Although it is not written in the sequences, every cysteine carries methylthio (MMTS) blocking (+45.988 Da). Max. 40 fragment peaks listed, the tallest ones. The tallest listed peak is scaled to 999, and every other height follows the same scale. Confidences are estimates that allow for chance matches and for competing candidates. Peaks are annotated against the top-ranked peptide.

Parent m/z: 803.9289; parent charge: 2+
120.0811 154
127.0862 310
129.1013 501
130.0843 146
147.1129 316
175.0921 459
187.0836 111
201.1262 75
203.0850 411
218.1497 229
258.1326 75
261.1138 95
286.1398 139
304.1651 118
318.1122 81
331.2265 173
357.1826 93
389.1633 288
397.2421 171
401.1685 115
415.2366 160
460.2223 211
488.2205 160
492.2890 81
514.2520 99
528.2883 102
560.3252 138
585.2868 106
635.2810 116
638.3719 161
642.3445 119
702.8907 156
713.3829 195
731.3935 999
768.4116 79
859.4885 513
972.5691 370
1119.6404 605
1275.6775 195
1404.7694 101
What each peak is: 147.11 = y(1), 218.15 = y(2), 731.39 = y(7), 859.49 = y(8), 972.57 = y(9), 1119.64 = y(10), 560.33 = y(10)++, 638.37 = y(12)++, 1404.77 = y(13), 702.89 = y(13)++, 768.41 = y(14)++, 203.09 = b(2), 488.22 = b(5), 635.28 = b(6), 129.10 = y(1)-H2O, 130.08 = y(1)-NH3, 201.13 = y(2)-NH3, 713.38 = y(7)-H2O, 175.09 = a(2), 460.22 = a(5), 286.14 = internal EGV, 304.17 = internal GVF, 318.11 = internal MEG, 401.17 = internal PSTD, 514.25 = internal PSTDL, 585.29 = internal PSTDLA, 120.08 = Imm-F
Putative IDs:
1. AMEGVFIKPSTDLAK [confident]
Elemental formula: C72H119N17O22S; Precursor mass error: -0.2 ppm; Matched intensity: 77%; Bond coverage: 9 of 14; Protein: Stromal cell derived factor 2 like 1 (SDF2L1, Q5ZIB0); Position in protein: 193-207

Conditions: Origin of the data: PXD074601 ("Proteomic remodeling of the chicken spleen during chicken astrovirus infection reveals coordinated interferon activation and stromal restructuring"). Organism(s): Gallus gallus. Digestion of the proteins employed trypsin. Mass spectrometer used: Q Exactive.